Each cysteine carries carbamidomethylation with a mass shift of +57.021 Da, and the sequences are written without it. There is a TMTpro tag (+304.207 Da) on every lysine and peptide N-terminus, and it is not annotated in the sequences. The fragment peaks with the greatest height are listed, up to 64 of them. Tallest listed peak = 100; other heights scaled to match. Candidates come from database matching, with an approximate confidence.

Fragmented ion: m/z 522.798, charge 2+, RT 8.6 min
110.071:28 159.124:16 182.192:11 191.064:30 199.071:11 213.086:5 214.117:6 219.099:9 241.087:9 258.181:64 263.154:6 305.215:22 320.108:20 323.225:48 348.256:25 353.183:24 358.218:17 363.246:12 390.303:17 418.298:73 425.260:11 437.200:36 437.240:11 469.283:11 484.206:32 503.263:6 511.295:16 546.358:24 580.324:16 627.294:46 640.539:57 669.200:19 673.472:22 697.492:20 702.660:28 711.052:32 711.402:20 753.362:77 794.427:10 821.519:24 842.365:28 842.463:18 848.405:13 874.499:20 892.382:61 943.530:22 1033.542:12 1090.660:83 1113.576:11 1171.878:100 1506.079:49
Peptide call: LNSHGGR, possible
Fragment assignments: y6 (627.294), b1 (418.298), a1 (390.303), H immonium (110.071), whole tag (305.215)

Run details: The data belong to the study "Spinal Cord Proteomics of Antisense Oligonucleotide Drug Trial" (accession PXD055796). The sample was sourced from Homo sapiens. Sample details: run type: fraction series; material: spinal cord tissue; extract: high-pH reversed-phase peptide fraction; fraction: 60. Proteolysis was carried out with trypsin. Mass spectrometer: Orbitrap Astral. Fragmentation method: HCD.